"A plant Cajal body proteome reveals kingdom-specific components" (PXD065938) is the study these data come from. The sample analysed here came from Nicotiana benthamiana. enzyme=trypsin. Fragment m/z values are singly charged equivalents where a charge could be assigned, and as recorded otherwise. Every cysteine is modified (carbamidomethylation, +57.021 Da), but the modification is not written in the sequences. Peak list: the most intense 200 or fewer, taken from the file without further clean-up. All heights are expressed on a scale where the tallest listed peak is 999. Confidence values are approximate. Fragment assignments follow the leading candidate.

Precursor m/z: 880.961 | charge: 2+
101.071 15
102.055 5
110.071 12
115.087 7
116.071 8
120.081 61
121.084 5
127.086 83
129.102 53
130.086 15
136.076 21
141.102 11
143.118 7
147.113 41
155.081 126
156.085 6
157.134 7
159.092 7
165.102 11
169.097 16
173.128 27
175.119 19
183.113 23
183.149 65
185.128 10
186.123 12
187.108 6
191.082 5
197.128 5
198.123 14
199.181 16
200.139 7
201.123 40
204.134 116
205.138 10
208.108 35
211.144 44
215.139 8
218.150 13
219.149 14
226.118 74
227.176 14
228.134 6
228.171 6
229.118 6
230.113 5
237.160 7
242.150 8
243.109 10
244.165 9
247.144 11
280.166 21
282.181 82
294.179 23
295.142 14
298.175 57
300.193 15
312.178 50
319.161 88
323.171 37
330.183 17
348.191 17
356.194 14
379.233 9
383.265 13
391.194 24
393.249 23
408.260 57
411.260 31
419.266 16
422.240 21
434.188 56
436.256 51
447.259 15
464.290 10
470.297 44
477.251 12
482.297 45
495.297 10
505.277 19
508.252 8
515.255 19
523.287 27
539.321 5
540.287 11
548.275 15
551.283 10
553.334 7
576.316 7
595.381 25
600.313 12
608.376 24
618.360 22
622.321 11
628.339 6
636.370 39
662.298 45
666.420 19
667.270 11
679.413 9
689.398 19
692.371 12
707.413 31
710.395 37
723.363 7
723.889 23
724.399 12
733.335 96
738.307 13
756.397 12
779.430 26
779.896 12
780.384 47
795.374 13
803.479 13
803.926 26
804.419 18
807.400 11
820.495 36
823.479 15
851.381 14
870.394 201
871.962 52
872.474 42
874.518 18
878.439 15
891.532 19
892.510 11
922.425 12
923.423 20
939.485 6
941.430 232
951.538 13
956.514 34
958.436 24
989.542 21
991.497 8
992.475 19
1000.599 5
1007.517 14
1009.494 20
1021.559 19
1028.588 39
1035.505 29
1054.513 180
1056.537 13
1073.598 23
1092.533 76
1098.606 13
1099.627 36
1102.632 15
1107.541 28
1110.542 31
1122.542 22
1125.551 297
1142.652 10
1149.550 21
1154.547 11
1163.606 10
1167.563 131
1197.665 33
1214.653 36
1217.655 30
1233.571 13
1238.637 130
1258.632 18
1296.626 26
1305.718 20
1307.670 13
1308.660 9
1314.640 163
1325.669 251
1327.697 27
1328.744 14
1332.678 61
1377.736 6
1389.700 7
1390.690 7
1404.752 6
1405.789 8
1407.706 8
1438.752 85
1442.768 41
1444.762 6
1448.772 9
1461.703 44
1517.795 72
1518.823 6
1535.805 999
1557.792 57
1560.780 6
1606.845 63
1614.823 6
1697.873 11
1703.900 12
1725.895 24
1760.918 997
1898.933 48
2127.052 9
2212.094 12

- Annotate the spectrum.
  [(147.11, "y1 +K"), (204.13, "y2 +G"), (319.16, "y3 +D"), (434.19, "y4 +D"), (662.30, "y6 +DI"), (733.34, "y7 +A"), (870.39, "y8 +H"), (941.43, "y9 +A"), (1054.51, "y10 +L"), (1125.55, "y11 +A"), (1238.64, "y12 +L"), (1325.67, "y13 +S"), (1438.75, "y14 +L"), (1535.81, "y15 +P"), (1606.85, "y16 +A"), (803.93, "y16^2"), (1703.90, "y17 +P"), (155.08, "b2 +GP"), (226.12, "b3 +A"), (323.17, "b4 +P"), (436.26, "b5 +L"), (523.29, "b6 +S"), (636.37, "b7 +L"), (707.41, "b8 +A"), (820.50, "b9 +L"), (891.53, "b10 +A"), (1028.59, "b11 +H"), (1099.63, "b12 +A"), (1214.65, "b13 +D"), (1442.77, "b15 +ID"), (1557.79, "b16 +D"), (1614.82, "b17 +G"), (129.10, "y1-H2O"), (130.09, "y1-NH3"), (186.12, "y2-H2O"), (187.11, "y2-NH3"), (923.42, "y9-H2O"), (1107.54, "y11-H2O"), (1307.67, "y13-H2O"), (1517.80, "y15-H2O"), (208.11, "b3-H2O"), (505.28, "b6-H2O"), (618.36, "b7-H2O"), (689.40, "b8-H2O"), (127.09, "a2"), (198.12, "a3"), (408.26, "a5"), (608.38, "a7"), (679.41, "a8"), (1000.60, "a11"), (871.96, "precursor-H2O^2"), (1760.92, "precursor"), (141.10, "internal PA-CO"), (157.13, "internal LA-CO"), (169.10, "internal PA"), (173.13, "internal LS-CO"), (183.11, "internal LS-H2O"), (183.15, "internal PL-CO"), (185.13, "internal LA"), (201.12, "internal LS"), (211.14, "internal PL"), (229.12, "internal DI"), (280.17, "internal PLS-H2O"), (282.18, "internal APL"), (298.18, "internal PLS"), (379.23, "internal PAPL"), (411.26, "internal PLSL"), (482.30, "internal PLSLA"), (595.38, "internal PLSLAL"), (110.07, "imm(H)"), (156.09, "b2 iso1"), (205.14, "y2 iso1")]

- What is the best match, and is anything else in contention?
  - GPAPLSLALAHADIDDGK (high, 99%)

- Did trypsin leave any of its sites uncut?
  Missed cleavages: none.

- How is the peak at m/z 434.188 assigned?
  m/z 434.188 represents y4, namely the last 4 residues (DDGK), charge 1+.

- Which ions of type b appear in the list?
  b2, b3, b4, b5, b6, b7, b8, b9, b10, b11, b12, b13, b15, b16 and b17.

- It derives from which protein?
  Cytochrome b6-f complex iron-sulfur subunit 1, chloroplastic (petC1, P30361, Nicotiana tabacum), residues 191 to 208; it is shared, with other genes numbering 1.